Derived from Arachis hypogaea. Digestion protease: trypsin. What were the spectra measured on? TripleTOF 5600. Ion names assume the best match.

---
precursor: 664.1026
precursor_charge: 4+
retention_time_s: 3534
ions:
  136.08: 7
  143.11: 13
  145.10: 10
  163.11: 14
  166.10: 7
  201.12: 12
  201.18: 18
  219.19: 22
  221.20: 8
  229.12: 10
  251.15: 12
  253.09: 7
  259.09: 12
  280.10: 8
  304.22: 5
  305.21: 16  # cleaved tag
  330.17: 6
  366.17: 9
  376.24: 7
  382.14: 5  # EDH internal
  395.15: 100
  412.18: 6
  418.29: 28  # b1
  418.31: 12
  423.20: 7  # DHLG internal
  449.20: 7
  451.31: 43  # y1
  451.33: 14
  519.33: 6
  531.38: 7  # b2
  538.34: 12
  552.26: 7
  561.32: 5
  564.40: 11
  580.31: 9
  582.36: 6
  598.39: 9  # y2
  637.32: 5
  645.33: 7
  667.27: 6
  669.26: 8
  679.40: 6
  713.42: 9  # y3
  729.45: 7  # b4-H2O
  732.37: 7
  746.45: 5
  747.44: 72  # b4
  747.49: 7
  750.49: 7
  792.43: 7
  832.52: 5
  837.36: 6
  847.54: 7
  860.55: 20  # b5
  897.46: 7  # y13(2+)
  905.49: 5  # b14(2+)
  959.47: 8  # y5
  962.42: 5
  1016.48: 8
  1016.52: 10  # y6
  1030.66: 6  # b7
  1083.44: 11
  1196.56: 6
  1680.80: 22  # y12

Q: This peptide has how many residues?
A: It has 18 residues.

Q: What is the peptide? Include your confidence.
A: [+304.2054]-ILTDILGLEDHLGDMDFK[+304.2054]
Posterior probability: 0.99

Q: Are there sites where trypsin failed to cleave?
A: Zero missed sites.